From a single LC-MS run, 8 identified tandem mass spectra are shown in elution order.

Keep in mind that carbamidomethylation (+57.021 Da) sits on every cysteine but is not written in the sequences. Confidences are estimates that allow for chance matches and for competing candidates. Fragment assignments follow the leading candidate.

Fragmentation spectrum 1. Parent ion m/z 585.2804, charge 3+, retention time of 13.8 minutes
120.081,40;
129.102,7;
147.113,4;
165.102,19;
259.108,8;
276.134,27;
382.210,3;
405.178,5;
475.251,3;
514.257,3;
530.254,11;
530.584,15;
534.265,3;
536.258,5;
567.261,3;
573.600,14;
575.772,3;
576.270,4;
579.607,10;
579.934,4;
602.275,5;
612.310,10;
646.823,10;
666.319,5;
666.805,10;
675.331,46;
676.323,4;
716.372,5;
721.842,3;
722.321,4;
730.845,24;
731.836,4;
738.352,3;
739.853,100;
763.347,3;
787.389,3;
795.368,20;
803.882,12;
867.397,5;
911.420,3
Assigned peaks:
120.08	imm. F
129.10	y1-18
147.11	y1
259.11	b2-17
276.13	b2
405.18	b3
475.25	y5
514.26	b9^2+
534.27	y10^2+
536.26	y15^3+
579.61	parent-17^3+
612.31	y6
646.82	y12^2+
666.32	y13-18^2+
675.33	y13^2+
730.85	b14-18^2+
795.37	b15-18^2+
803.88	y15^2+
911.42	y9
Leading candidate: FQEGPQRPSDHGAAEK - high, 99%
Mass error: +0.8 ppm; Share of listed intensity explained: 52%; Cleavages seen: 10 of 15; Residues the ladder does not order: P5-Q6, P8-S9, G12-E15

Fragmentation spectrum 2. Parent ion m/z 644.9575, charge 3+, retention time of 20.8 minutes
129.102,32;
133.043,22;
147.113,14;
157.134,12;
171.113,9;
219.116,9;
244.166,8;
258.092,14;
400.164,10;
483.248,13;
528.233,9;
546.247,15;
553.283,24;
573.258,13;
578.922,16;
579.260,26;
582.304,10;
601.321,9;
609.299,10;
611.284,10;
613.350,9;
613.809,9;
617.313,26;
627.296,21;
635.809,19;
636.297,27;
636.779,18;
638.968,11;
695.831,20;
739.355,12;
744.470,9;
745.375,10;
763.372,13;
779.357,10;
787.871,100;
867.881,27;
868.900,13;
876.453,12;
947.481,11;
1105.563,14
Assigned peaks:
133.04	imm. C(cam)
171.11	a2
578.92	y14^3+
579.26	y14^3+ 13C
695.83	y11^2+
739.36	y12^2+
779.36	y13-17^2+
787.87	y13^2+
867.88	y14^2+
Leading candidate: TPCPSPSTHFCRVCAR - fairly high, 90%
Mass error: -2.4 ppm; Share of listed intensity explained: 36%; Cleavages seen: 4 of 15; Residues the ladder does not order: T1-P2, P6-R16

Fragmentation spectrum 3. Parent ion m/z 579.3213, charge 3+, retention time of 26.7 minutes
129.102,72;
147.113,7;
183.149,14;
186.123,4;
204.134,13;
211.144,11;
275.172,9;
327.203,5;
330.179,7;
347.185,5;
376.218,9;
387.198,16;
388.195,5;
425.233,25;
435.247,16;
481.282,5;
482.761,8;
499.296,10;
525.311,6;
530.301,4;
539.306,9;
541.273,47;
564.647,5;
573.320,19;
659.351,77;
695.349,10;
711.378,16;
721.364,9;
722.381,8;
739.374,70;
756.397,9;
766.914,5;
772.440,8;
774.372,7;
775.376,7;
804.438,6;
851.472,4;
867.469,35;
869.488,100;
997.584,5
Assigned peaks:
129.10	y1-18
147.11	y1
183.15	internal-PL-28
186.12	y2-18
204.13	y2
211.14	internal-PL
275.17	y3
327.20	internal-PTK
330.18	y6^2+
376.22	y4
387.20	b3
425.23	b8-18^2+
435.25	y8^2+
482.76	b9^2+
499.30	y9^2+
530.30	b10-18^2+
539.31	b10^2+
541.27	b5
573.32	parent-18^3+
659.35	y6
711.38	a7
721.36	b7-18
739.37	b7
766.91	b14^2+
772.44	y7
851.47	y8-18
867.47	b8
869.49	y8
997.58	y9
Leading candidate: RETPGPTKPLPWTAGK - high, 99%
Mass error: +0.2 ppm; Share of listed intensity explained: 90%; Cleavages seen: 10 of 15; Residues the ladder does not order: R1-T3, P4-G5, P6-T7, P11-W12

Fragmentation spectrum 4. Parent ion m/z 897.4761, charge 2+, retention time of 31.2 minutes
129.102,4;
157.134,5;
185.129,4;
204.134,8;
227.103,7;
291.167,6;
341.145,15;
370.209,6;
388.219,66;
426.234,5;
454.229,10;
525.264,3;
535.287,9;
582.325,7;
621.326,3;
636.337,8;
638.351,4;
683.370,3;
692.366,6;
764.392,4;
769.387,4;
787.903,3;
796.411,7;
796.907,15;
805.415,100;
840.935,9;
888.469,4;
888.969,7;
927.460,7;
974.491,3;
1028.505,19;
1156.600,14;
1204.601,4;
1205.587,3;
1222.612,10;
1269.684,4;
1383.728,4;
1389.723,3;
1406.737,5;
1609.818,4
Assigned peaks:
129.10	y1-18
157.13	a2
185.13	b2
204.13	y2
227.10	internal-PE
291.17	y3
341.15	internal-PEN
370.21	y4-18
388.22	y4
454.23	internal-PENL
525.26	b5
535.29	y5
582.33	internal-PENLK
621.33	b6-17
636.34	y6
638.35	b6
683.37	internal-PENLKT
692.37	y12^2+
764.39	y7
796.41	y14-18^2+
796.91	y14-17^2+
805.42	y14^2+
840.94	y15^2+
888.47	parent-18^2+
888.97	parent-17^2+
927.46	y8
1028.51	y9
1156.60	y10
1269.68	y11
1383.73	y12
1406.74	b12
1609.82	y14
Leading candidate: LAPENLKTYQTFPSGK - high, 99%
Mass error: +0.9 ppm; Share of listed intensity explained: 91%; Cleavages seen: 13 of 15; Residues the ladder does not order: P3-E4, G15-K16

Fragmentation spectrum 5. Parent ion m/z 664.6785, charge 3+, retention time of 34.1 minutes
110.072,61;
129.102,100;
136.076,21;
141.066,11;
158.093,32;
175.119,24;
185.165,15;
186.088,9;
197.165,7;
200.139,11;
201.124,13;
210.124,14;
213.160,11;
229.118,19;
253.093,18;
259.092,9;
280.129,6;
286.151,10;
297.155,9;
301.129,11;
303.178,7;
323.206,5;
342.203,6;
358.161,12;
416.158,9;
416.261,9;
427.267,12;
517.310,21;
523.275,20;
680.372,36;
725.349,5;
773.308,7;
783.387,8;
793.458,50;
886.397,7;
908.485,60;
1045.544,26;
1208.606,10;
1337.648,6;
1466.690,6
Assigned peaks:
110.07	imm. H
136.08	imm. Y
158.09	a2
175.12	y1
185.17	internal-IV-28
186.09	b2
200.14	internal-AK
201.12	internal-VE-28
213.16	internal-IV
229.12	internal-VE
253.09	internal-HD
259.09	internal-EE
286.15	y2-17
297.16	b3-17
301.13	internal-YH
303.18	y2
342.20	internal-IVE
358.16	internal-VEE
416.16	internal-YHD
416.26	y3
427.27	b4
517.31	y4
523.28	y8^2+
680.37	y5
783.39	y12^2+
793.46	y6
908.49	y7
1045.54	y8
1208.61	y9
1337.65	y10
1466.69	y11
Leading candidate: NAKIVEEYHDLYTLQR - high, 99%
Mass error: +1.2 ppm; Share of listed intensity explained: 78%; Cleavages seen: 13 of 15; Residues the ladder does not order: N1-A2, K3-I4

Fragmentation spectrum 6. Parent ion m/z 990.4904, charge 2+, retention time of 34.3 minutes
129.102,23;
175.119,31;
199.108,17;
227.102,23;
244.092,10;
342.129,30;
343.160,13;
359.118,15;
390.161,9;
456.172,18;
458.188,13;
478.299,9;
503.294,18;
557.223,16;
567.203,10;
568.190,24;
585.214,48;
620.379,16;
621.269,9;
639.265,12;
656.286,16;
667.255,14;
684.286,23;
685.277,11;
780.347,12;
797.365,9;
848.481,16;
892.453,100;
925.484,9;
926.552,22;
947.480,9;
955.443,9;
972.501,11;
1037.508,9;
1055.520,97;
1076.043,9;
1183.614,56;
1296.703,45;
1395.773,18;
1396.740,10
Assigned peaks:
175.12	y1
199.11	a2
227.10	b2
244.09	internal-NE
342.13	b3
343.16	internal-NEV
359.12	internal-EDN
456.17	b4
458.19	internal-DNEV
503.29	y4
557.22	a5
567.20	b5-18
568.19	b5-17
585.21	b5
656.29	a6
667.26	b6-17
684.29	b6
780.35	b7-17
797.37	b7
892.45	y7
1037.51	y8-18
1055.52	y8
1183.61	y9
1296.70	y10
1395.77	y11
Leading candidate: PEDNEVLKYPYETNIR - high, 99%
Mass error: +1.3 ppm; Share of listed intensity explained: 79%; Cleavages seen: 10 of 15; Residues the ladder does not order: P1-E2, P10-E12, T13-I15

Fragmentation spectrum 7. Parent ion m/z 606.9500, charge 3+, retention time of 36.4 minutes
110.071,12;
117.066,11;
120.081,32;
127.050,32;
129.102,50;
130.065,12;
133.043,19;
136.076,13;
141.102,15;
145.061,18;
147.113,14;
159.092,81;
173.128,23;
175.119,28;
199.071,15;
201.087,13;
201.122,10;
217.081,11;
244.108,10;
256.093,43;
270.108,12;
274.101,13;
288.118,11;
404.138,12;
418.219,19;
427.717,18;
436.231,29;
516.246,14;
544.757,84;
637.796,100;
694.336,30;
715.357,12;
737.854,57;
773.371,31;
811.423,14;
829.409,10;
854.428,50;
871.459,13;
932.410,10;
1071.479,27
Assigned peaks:
117.07	a2
127.05	b2-18
133.04	imm. C(cam)
145.06	b2
159.09	imm. W
173.13	internal-SL-28
175.12	y1
199.07	internal-SE-18
201.09	internal-EA
201.12	internal-SL
217.08	internal-SE
244.11	internal-WG
256.09	b3-18
270.11	internal-SEA-18
274.10	b3
288.12	internal-SEA
404.14	internal-WGC
418.22	y3
427.72	y7-17^2+
436.23	y7^2+
516.25	y8^2+
544.76	y9^2+
637.80	y10^2+
694.34	y11^2+
737.85	y12^2+
773.37	y13^2+
854.43	y7-17
871.46	y7
1071.48	y9-17
Leading candidate: GSEASLWGCPAERWGR - high, 99%
Mass error: +0.8 ppm; Share of listed intensity explained: 81%; Cleavages seen: 10 of 15; Residues the ladder does not order: G1-S2, P10-R13, W14-G15

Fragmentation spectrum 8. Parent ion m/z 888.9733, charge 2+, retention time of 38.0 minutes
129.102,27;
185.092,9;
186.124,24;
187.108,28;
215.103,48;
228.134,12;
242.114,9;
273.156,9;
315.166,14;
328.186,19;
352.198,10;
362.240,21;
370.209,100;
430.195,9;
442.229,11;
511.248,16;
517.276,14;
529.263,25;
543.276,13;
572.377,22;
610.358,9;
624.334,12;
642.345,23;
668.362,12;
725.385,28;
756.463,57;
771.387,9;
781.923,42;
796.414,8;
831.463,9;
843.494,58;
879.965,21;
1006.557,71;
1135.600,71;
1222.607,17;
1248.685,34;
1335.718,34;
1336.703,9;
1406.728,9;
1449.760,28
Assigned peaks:
129.10	y1-18
185.09	internal-SP
187.11	a2
215.10	b2
228.13	internal-LN
315.17	internal-LNS
328.19	b3
362.24	y3
442.23	b4
511.25	b5-18
529.26	b5
572.38	y5
610.36	internal-PSPISK
624.33	b6-18
642.35	b6
668.36	y12^2+
725.39	y13^2+
756.46	y7
771.39	b7
781.92	y14^2+
831.46	y15^2+
843.49	y8
879.97	parent-18^2+
1006.56	y9
1135.60	y10
1248.69	y11
1335.72	y12
1449.76	y13
Leading candidate: DVLNSLEYSPSPISKK - high, 99%
Mass error: +0.9 ppm; Share of listed intensity explained: 77%; Cleavages seen: 11 of 15; Residues the ladder does not order: P10-S11, P12-I13, S14-K16

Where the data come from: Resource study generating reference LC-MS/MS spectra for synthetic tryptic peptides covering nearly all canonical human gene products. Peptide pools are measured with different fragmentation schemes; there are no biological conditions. Sample details: run type: standard. Method used for fragmentation: HCD. Sample: chemically synthesised peptides.